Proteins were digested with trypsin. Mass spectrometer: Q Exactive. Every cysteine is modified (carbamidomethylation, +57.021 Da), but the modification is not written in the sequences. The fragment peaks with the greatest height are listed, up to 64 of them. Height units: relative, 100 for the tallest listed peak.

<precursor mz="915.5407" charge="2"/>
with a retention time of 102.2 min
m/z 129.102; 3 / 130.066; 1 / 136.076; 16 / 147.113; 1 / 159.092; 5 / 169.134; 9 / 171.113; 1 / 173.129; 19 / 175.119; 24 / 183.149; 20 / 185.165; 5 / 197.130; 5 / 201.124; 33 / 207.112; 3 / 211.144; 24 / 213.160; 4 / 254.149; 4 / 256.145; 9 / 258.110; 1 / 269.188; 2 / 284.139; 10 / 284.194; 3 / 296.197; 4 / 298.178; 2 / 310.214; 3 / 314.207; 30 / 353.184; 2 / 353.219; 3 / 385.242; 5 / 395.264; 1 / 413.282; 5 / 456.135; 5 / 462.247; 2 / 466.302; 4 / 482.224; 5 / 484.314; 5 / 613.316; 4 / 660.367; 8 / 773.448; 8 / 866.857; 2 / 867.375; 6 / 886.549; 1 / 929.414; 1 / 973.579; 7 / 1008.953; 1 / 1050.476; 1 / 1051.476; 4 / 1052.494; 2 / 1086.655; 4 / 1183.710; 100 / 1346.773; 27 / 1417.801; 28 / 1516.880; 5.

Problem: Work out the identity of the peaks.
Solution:
136.076: immonium Y
171.113: VA internal
173.129: a2
175.119: y1
183.149: PL-CO internal
185.165: LV-CO internal
201.124: b2
211.144: PL internal
213.160: LV internal
296.197: b3-H2O
298.178: PLS internal
314.207: b3
395.264: b4-H2O
413.282: b4
466.302: b5-H2O
484.314: b5
660.367: y6
773.448: y7
886.549: y8
973.579: y9
1086.655: y10
1183.710: y11
1346.773: y12
1417.801: y13
1516.880: y14

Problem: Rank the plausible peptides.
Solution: SLLVAYPLSLLGTLVDR - 99%

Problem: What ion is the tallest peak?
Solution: m/z 1183.710 is due to y11, that is, the last 11 residues (PLSLLGTLVDR), charge 1+.

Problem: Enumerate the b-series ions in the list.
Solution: b2, b3, b4 and b5.

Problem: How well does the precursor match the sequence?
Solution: Calc. m/z 915.5404, error +0.3 ppm.

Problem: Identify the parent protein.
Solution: Dol-P-Man:Man(7)GlcNAc(2)-PP-Dol alpha-1,6-mannosyltransferase (ALG12, A8MR93), residues 274 to 290; number of other genes with the same peptide: 2.